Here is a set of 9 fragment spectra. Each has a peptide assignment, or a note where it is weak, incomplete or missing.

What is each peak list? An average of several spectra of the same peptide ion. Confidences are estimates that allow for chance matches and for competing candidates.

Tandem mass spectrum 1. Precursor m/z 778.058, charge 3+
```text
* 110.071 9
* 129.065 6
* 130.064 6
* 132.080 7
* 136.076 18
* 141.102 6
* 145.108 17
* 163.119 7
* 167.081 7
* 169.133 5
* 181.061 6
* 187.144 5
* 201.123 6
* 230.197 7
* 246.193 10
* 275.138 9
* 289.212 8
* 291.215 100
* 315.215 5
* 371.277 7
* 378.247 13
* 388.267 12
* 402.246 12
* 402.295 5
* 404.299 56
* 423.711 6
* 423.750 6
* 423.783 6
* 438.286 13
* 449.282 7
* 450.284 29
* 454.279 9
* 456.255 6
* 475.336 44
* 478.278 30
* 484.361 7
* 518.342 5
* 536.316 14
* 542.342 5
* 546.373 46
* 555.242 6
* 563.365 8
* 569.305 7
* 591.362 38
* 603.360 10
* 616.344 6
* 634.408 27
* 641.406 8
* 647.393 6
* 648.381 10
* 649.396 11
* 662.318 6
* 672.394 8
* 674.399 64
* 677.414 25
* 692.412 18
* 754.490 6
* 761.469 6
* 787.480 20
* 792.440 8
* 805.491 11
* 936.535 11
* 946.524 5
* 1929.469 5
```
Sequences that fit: {"[iTRAQ4plex]-IGYITIMC[Carbamidomethyl]GDGTNDMAALK[iTRAQ4plex]": "99%"}
Bond coverage: 12 of 18
Order taken from the database: I1-G2, C8-N13
Annotation:
- 291.215: y1
- 404.299: y2
- 475.336: y3
- 546.373: y4
- 677.414: y5
- 792.440: y6
- 315.215: b2
- 478.278: b3
- 591.362: b4
- 692.412: b5
- 805.491: b6
- 936.535: b7
- 674.399: b5-H2O
- 787.480: b6-H2O
- 230.197: a1
- 450.284: a3
- 563.365: a4
- 136.076: imm Y
- 145.108: intact tag

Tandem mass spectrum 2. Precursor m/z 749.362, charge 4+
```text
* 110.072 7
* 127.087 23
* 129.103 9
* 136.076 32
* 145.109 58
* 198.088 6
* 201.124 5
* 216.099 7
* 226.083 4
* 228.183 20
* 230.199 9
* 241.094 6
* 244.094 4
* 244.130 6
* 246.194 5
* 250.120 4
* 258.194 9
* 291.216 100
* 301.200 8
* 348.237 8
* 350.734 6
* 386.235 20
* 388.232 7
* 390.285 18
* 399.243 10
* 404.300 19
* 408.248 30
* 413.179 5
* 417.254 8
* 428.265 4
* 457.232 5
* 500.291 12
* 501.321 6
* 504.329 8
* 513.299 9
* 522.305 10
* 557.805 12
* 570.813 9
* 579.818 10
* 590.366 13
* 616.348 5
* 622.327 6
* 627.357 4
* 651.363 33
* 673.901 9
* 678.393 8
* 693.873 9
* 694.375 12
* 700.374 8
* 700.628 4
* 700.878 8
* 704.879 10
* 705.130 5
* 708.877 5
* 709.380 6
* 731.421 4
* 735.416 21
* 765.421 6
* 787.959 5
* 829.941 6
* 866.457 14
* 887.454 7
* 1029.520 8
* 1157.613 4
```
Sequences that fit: {"[iTRAQ4plex]-LTS[Phospho]K[iTRAQ4plex]DLDDELDK[iTRAQ4plex]Y[Phospho]MGSSNVK[iTRAQ4plex]": "65%", "[iTRAQ4plex]-LT[Phospho]SK[iTRAQ4plex]DLDDELDK[iTRAQ4plex]Y[Phospho]MGSSNVK[iTRAQ4plex]": "30%"}
Annotation for the first candidate:
- 291.216: y1
- 390.285: y2
- 504.329: y3
- 678.393: y5
- 735.416: y6
- 866.457: y7
- 258.194: b1
- 457.232: b5²⁺
- 428.265: b3-H3PO4
- 350.734: b4-H3PO4²⁺
- 408.248: b5-H3PO4²⁺
- 522.305: b7-H3PO4²⁺
- 579.818: b8-H3PO4²⁺
- 700.878: b10-H3PO4²⁺
- 230.199: a1
- 501.321: internal K[iTRAQ4plex]DL
- 616.348: internal K[iTRAQ4plex]DLD
- 136.076: imm Y
- 145.109: intact tag

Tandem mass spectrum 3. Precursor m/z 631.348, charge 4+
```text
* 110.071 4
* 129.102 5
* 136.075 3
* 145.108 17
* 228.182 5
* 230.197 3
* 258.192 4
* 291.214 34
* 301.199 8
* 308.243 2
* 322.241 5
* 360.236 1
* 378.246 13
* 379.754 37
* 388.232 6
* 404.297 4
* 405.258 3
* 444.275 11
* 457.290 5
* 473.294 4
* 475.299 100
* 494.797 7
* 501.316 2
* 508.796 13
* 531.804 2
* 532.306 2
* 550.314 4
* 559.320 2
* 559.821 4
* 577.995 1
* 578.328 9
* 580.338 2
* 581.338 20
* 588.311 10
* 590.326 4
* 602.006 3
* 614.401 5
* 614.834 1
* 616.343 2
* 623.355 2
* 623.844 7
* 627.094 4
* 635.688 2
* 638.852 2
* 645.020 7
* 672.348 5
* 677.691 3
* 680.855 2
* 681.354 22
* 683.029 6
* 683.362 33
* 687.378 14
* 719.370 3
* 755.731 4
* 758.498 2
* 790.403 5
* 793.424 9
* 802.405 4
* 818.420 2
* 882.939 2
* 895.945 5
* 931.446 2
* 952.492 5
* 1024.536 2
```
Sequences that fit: {"[iTRAQ4plex]-ILK[iTRAQ4plex]DEETEDVK[iTRAQ4plex]AEDPSK[iTRAQ4plex]": "99%"}
Bond coverage: 15 of 16
Order taken from the database: L2-K3
Annotation:
- 291.214: y1
- 378.246: y2
- 475.299: y3
- 590.326: y4
- 719.370: y5
- 790.403: y6
- 531.804: y7²⁺
- 581.338: y8²⁺
- 638.852: y9²⁺
- 818.420: y12²⁺
- 882.939: y13²⁺
- 755.731: y16³⁺
- 258.192: b1
- 322.241: b3²⁺
- 758.498: b4
- 379.754: b4²⁺
- 444.275: b5²⁺
- 508.796: b6²⁺
- 559.320: b7²⁺
- 623.844: b8²⁺
- 681.354: b9²⁺
- 578.328: b11³⁺
- 602.006: b12³⁺
- 645.020: b13³⁺
- 1024.536: b14²⁺
- 683.362: b14³⁺
- 360.236: y2-H2O
- 457.290: y3-H2O
- 931.446: y14-H2O²⁺
- 550.314: b7-H2O²⁺
- 614.834: b8-H2O²⁺
- 672.348: b9-H2O²⁺
- 230.197: a1
- 627.094: prec-NH3⁴⁺
- 388.232: internal K[iTRAQ4plex]D
- 501.316: internal LK[iTRAQ4plex]D
- 588.311: internal K[iTRAQ4plex]AED
- 616.343: internal EDVK[iTRAQ4plex]
- 145.108: intact tag
- 532.306: y7²⁺ 13C

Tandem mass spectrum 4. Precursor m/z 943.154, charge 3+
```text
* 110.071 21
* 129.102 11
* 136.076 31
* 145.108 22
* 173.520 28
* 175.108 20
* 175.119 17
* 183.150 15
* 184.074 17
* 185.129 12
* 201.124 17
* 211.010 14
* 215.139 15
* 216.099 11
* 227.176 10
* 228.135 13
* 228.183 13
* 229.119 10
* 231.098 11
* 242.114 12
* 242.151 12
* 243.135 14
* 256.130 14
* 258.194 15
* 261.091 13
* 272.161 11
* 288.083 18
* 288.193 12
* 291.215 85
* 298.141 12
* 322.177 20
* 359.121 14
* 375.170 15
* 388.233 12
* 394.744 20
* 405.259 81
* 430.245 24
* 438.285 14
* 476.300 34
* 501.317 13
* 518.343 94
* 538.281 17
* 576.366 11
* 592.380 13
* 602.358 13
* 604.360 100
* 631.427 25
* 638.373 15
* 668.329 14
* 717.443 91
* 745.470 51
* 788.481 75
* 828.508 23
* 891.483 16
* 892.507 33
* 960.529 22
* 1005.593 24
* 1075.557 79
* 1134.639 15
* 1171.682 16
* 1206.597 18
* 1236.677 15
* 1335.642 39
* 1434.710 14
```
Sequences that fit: {"[iTRAQ4plex]-LFAQLAGDDMEVSATELM[Oxidation]NILNK[iTRAQ4plex]": "99%"}
Bond coverage: 18 of 22
Order taken from the database: G7-D8, S13-T15, L21-N22
Annotation:
- 291.215: y1
- 518.343: y3
- 631.427: y4
- 745.470: y5
- 892.507: y6
- 1005.593: y7
- 1134.639: y8
- 258.194: b1
- 405.259: b2
- 476.300: b3
- 604.360: b4
- 717.443: b5
- 788.481: b6
- 960.529: b8
- 1075.557: b9
- 1206.597: b10
- 1335.642: b11
- 1434.710: b12
- 388.233: y2-NH3
- 501.317: y3-NH3
- 828.508: y6-CH4SO
- 1171.682: y9-CH4SO
- 576.366: a4
- 185.129: internal LA
- 201.124: internal EV-CO
- 215.139: internal EL-CO
- 227.176: internal IL
- 228.135: internal NI
- 229.119: internal EV
- 231.098: internal TE
- 242.151: internal QL
- 243.135: internal EL
- 261.091: internal ME
- 288.083: internal GDD
- 359.121: internal AGDD
- 375.170: internal LM[Oxidation]N
- 145.108: intact tag

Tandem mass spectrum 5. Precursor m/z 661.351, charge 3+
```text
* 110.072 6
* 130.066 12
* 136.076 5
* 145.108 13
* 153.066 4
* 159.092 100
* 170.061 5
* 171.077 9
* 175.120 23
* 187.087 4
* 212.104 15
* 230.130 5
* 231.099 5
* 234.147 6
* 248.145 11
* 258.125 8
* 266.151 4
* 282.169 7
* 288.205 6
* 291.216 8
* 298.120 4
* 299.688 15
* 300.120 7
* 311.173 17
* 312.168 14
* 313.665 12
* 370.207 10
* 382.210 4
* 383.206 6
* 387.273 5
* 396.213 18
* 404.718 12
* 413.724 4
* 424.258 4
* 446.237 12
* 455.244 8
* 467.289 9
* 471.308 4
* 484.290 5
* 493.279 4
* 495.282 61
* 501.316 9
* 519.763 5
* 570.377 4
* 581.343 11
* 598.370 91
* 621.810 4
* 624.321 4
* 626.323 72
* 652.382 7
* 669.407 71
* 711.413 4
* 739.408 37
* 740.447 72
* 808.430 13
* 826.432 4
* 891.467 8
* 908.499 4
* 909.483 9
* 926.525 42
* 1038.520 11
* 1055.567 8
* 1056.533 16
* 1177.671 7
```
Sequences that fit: {"[iTRAQ4plex]-HNVMISTEWAAPNVLR": "99%"}
Bond coverage: 15 of 15
Order taken from the database: none
Annotation:
- 175.120: y1
- 288.205: y2
- 387.273: y3
- 501.316: y4
- 598.370: y5
- 299.688: y5²⁺
- 669.407: y6
- 740.447: y7
- 926.525: y8
- 1055.567: y9
- 282.169: b1
- 396.213: b2
- 495.282: b3
- 248.145: b3²⁺
- 626.323: b4
- 313.665: b4²⁺
- 739.408: b5
- 370.207: b5²⁺
- 413.724: b6²⁺
- 1056.533: b8
- 621.810: b9²⁺
- 484.290: y4-NH3
- 581.343: y5-NH3
- 652.382: y6-NH3
- 808.430: b6-H2O
- 404.718: b6-H2O²⁺
- 909.483: b7-H2O
- 455.244: b7-H2O²⁺
- 1038.520: b8-H2O
- 519.763: b8-H2O²⁺
- 467.289: a3
- 711.413: a5
- 212.104: internal PN
- 230.130: internal WA-CO
- 231.099: internal TE
- 258.125: internal WA
- 311.173: internal PNV
- 382.210: internal APNV
- 424.258: internal PNVL
- 110.072: imm H
- 159.092: imm W
- 145.108: intact tag

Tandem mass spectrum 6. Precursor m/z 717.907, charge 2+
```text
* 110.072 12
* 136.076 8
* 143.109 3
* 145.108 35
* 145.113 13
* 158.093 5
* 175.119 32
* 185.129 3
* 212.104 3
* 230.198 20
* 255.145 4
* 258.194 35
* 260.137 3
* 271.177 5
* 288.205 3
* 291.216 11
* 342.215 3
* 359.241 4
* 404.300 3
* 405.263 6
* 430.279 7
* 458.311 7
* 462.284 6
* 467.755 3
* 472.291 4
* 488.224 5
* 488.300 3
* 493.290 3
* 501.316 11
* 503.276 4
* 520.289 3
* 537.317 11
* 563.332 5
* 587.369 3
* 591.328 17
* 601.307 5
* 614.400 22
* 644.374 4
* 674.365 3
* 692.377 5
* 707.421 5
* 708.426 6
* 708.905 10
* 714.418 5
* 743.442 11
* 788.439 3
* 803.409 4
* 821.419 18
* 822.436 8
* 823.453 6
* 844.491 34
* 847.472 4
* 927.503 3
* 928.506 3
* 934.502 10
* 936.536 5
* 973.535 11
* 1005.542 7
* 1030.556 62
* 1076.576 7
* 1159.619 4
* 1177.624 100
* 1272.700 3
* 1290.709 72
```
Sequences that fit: {"[iTRAQ4plex]-LFGETELAAALR": "99%"}
Bond coverage: 11 of 11
Order taken from the database: none
Annotation:
- 175.119: y1
- 288.205: y2
- 359.241: y3
- 430.279: y4
- 501.316: y5
- 614.400: y6
- 743.442: y7
- 844.491: y8
- 973.535: y9
- 1030.556: y10
- 1177.624: y11
- 258.194: b1
- 405.263: b2
- 462.284: b3
- 591.328: b4
- 692.377: b5
- 821.419: b6
- 934.502: b7
- 1005.542: b8
- 1076.576: b9
- 158.093: y1-NH3
- 271.177: y2-NH3
- 342.215: y3-NH3
- 1159.619: y11-H2O
- 674.365: b5-H2O
- 803.409: b6-H2O
- 230.198: a1
- 563.332: a4
- 708.905: prec-H2O²⁺
- 185.129: internal LA
- 145.108: intact tag
- 822.436: b6 13C
- 823.453: b6 13C2

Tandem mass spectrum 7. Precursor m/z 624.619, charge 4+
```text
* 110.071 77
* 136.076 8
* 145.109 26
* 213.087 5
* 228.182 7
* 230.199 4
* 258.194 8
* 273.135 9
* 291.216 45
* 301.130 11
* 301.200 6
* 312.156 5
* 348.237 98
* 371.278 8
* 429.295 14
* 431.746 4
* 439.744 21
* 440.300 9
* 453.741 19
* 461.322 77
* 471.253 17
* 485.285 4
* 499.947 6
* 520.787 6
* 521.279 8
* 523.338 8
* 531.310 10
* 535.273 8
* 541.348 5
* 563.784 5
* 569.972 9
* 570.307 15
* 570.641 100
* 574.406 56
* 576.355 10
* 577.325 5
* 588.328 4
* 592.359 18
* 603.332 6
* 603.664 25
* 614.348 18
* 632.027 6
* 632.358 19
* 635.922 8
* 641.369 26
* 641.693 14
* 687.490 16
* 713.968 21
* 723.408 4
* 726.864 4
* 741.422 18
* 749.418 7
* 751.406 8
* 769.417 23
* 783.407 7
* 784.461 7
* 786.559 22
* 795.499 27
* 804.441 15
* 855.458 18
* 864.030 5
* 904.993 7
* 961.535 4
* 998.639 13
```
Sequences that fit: {"[iTRAQ4plex]-LLC[Carbamidomethyl]THHYGVK[iTRAQ4plex]PDVILLGK[iTRAQ4plex]": "99%"}
Bond coverage: 16 of 17
Order taken from the database: P11-D12
Annotation:
- 291.216: y1
- 348.237: y2
- 461.322: y3
- 574.406: y4
- 687.490: y5
- 786.559: y6
- 998.639: y8
- 635.922: y9²⁺
- 713.968: y11²⁺
- 795.499: y12²⁺
- 864.030: y13²⁺
- 576.355: y13³⁺
- 258.194: b1
- 371.278: b2
- 531.310: b3
- 632.358: b4
- 769.417: b5
- 453.741: b6²⁺
- 535.273: b7²⁺
- 563.784: b8²⁺
- 749.418: b10²⁺
- 499.947: b10³⁺
- 855.458: b12²⁺
- 570.641: b12³⁺
- 904.993: b13²⁺
- 603.664: b13³⁺
- 961.535: b14²⁺
- 614.348: b4-H2O
- 751.406: b5-H2O
- 230.199: a1
- 741.422: a5
- 213.087: internal PD
- 273.135: internal HY-CO
- 301.130: internal HY
- 312.156: internal PDV
- 429.295: internal GVK[iTRAQ4plex]
- 485.285: internal K[iTRAQ4plex]PD
- 592.359: internal YGVK[iTRAQ4plex]
- 110.071: imm H
- 136.076: imm Y
- 145.109: intact tag

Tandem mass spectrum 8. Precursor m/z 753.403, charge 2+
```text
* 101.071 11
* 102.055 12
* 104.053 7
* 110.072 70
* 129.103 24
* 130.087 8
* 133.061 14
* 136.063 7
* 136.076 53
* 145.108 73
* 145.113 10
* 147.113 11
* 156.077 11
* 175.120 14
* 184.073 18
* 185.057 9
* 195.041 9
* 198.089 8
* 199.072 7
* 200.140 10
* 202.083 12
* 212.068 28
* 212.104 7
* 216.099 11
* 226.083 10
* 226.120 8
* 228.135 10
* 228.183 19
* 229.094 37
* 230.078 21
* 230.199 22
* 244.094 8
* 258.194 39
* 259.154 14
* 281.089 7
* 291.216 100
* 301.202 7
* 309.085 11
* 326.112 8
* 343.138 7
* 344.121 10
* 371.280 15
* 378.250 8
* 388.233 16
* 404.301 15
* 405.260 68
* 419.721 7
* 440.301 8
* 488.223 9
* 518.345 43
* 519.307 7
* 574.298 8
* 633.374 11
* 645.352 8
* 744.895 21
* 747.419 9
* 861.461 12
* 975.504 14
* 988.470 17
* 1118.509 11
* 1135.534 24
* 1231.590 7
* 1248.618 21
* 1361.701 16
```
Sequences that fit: {"[iTRAQ4plex]-IIC[Carbamidomethyl]NNNDINK[iTRAQ4plex]": "99%"}
Bond coverage: 9 of 9
Order taken from the database: none
Annotation:
- 291.216: y1
- 405.260: y2
- 518.345: y3
- 633.374: y4
- 747.419: y5
- 861.461: y6
- 975.504: y7
- 1135.534: y8
- 1248.618: y9
- 258.194: b1
- 371.280: b2
- 645.352: b4
- 988.470: b7
- 388.233: y2-NH3
- 1118.509: y8-NH3
- 1231.590: y9-NH3
- 230.199: a1
- 744.895: prec-NH3²⁺
- 343.138: internal NNN
- 344.121: internal NND
- 145.108: intact tag

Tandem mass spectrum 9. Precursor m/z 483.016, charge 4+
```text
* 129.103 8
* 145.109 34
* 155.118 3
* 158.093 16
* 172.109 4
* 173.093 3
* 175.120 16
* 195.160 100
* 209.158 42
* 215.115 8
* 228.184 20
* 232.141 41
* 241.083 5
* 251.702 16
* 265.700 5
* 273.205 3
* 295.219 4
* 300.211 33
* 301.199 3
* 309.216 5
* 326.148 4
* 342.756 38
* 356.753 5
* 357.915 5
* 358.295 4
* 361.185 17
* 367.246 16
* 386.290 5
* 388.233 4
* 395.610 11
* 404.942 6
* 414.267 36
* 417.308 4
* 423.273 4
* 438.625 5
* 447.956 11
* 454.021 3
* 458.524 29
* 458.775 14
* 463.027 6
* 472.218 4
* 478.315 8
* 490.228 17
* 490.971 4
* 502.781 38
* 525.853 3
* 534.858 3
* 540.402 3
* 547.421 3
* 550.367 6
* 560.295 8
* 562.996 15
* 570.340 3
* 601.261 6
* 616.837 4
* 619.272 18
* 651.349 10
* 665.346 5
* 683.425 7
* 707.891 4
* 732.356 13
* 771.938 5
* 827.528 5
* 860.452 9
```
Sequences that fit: {"[iTRAQ4plex]-K[iTRAQ4plex]IS[Phospho]IDK[iTRAQ4plex]LEEEGR": "99%"}
Bond coverage: 11 of 11
Order taken from the database: none
Annotation:
- 175.120: y1
- 232.141: y2
- 361.185: y3
- 490.228: y4
- 619.272: y5
- 732.356: y6
- 502.781: y7²⁺
- 560.295: y8²⁺
- 616.837: y9²⁺
- 417.308: b1
- 209.158: b1²⁺
- 265.700: b2²⁺
- 158.093: y1-NH3
- 215.115: y2-NH3
- 472.218: y4-H2O
- 601.261: y5-H2O
- 651.349: y10-H3PO4²⁺
- 707.891: y11-H3PO4²⁺
- 300.211: b3-H3PO4²⁺
- 356.753: b4-H3PO4²⁺
- 827.528: b5-H3PO4
- 414.267: b5-H3PO4²⁺
- 550.367: b6-H3PO4²⁺
- 458.524: prec-H3PO4⁴⁺
- 358.295: internal K[iTRAQ4plex]L-CO
- 386.290: internal K[iTRAQ4plex]L
- 388.233: internal DK[iTRAQ4plex]
- 145.109: intact tag
- 458.775: prec-H3PO4⁴⁺ 13C

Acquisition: Sample: Plasmodium falciparum. Ion dissociation was performed by HCD.